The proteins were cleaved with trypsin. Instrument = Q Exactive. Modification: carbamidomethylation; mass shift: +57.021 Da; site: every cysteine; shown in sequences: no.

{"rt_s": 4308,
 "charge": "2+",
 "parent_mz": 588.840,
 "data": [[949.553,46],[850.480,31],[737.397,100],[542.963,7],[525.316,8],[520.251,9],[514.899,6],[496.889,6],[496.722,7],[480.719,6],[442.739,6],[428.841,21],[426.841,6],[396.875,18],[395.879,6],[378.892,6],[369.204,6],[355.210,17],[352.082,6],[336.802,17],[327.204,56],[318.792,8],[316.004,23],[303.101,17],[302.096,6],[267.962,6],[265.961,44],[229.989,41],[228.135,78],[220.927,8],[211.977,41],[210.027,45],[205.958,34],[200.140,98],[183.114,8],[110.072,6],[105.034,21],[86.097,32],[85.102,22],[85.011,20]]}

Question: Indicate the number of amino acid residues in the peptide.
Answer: 11 residues in total.

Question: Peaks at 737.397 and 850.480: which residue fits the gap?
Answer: A difference of 113.083 is observed; it matches leucine or isoleucine (L/I), residue mass 113.084.

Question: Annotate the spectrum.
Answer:
355.210	y3
525.316	y5
737.397	y7
369.204	y7++
850.480	y8
949.553	y9
228.135	b2
327.204	b3
200.140	a2
520.251	internal PDAVH
86.097	immonium L/I
110.072	immonium H

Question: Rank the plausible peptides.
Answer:
1. NIVIPDAVHAK: 99%

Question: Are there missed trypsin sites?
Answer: No.

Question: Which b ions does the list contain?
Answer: b2 and b3.